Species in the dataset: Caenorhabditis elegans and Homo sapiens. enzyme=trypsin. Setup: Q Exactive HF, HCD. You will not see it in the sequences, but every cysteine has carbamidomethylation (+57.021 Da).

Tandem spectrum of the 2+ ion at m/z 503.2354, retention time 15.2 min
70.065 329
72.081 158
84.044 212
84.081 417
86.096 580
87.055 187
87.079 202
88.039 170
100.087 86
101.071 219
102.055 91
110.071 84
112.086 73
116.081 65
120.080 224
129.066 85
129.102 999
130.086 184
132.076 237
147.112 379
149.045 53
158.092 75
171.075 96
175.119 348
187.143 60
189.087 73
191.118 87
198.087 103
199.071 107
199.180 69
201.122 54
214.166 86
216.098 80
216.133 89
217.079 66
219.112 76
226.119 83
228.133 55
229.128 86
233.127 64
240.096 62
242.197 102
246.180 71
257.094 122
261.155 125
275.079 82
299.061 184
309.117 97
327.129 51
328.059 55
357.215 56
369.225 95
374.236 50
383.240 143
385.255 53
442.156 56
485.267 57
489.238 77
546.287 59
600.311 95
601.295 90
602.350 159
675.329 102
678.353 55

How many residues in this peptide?
Its length is 8 residues.

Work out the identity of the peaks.
mz,ion
147.112,y1 +K
246.180,y2 +V
374.236,y3 +Q
602.350,y5 +VE
275.079,b2 +NC
129.102,y1-H2O
130.086,y1-NH3
357.215,y3-NH3
485.267,y4-H2O
87.055,a1
72.081,imm V
84.044,imm E-H2O
84.081,imm K-NH3
101.071,imm Q
102.055,imm E

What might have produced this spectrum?
NCEVEQVK
Estimated probability: 0.98

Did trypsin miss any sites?
There are none.

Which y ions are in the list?
y1, y2, y3 and y5.

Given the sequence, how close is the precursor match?
The theoretical m/z is 503.2371, which gives an error of -3.4 ppm.

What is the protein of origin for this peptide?
Phosphatidylserine decarboxylase proenzyme, mitochondrial (PISD, Q9UG56, Homo sapiens), residues 202 to 209.